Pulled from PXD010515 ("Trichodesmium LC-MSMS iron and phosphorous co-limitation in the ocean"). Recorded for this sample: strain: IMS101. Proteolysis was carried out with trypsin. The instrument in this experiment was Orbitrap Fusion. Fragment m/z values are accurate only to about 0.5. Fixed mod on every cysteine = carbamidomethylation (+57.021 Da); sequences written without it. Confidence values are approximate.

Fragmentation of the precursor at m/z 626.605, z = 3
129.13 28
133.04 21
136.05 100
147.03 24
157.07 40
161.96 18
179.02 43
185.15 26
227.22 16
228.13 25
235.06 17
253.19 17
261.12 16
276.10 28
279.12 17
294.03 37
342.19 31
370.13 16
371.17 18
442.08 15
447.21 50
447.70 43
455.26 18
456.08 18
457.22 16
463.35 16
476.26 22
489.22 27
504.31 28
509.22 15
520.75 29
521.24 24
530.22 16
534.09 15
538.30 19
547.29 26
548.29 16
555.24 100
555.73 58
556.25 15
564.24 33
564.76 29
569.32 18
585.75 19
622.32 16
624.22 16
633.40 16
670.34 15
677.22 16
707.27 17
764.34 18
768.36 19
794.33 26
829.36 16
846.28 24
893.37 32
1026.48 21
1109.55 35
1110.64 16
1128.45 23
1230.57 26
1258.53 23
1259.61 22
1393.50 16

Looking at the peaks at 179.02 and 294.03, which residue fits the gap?
Gap of 115.01 observed, consistent with residue mass 115.03 for aspartate (D).

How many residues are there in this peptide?
Peptide length = 14 residues.

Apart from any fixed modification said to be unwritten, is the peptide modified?
Modifications to report: none.

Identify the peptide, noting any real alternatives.
#1 LRPHPYEFSMYYDC (0.99)

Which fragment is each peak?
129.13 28 unassigned
133.04 21 unassigned
136.05 100 imm. Y
147.03 24 unassigned
157.07 40 unassigned
161.96 18 unassigned
179.02 43 y1
185.15 26 unassigned
227.22 16 unassigned
228.13 25 unassigned
235.06 17 unassigned
253.19 17 unassigned
261.12 16 unassigned
276.10 28 y2-H2O
279.12 17 unassigned
294.03 37 y2
342.19 31 unassigned
370.13 16 unassigned
371.17 18 unassigned
442.08 15 unassigned
447.21 50 b7^2+
447.70 43 unassigned
455.26 18 unassigned
456.08 18 unassigned
457.22 16 unassigned
463.35 16 unassigned
476.26 22 a4
489.22 27 unassigned
504.31 28 b4
509.22 15 unassigned
520.75 29 b8^2+
521.24 24 unassigned
530.22 16 unassigned
534.09 15 unassigned
538.30 19 unassigned
547.29 26 unassigned
548.29 16 unassigned
555.24 100 b9-H2O^2+
555.73 58 unassigned
556.25 15 unassigned
564.24 33 b9^2+
564.76 29 unassigned
569.32 18 unassigned
585.75 19 unassigned
622.32 16 unassigned
624.22 16 unassigned
633.40 16 unassigned
670.34 15 unassigned
677.22 16 unassigned
707.27 17 unassigned
764.34 18 b6
768.36 19 unassigned
794.33 26 unassigned
829.36 16 unassigned
846.28 24 unassigned
893.37 32 b7
1026.48 21 unassigned
1109.55 35 b9-H2O
1110.64 16 b9-H2O iso1
1128.45 23 unassigned
1230.57 26 unassigned
1258.53 23 b10
1259.61 22 b10 iso1
1393.50 16 unassigned

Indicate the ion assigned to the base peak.
The peak at m/z 555.24 belongs to b9-H2O^2+, i.e. the first 9 residues (LRPHPYEFS), charge 2+ after loss of water.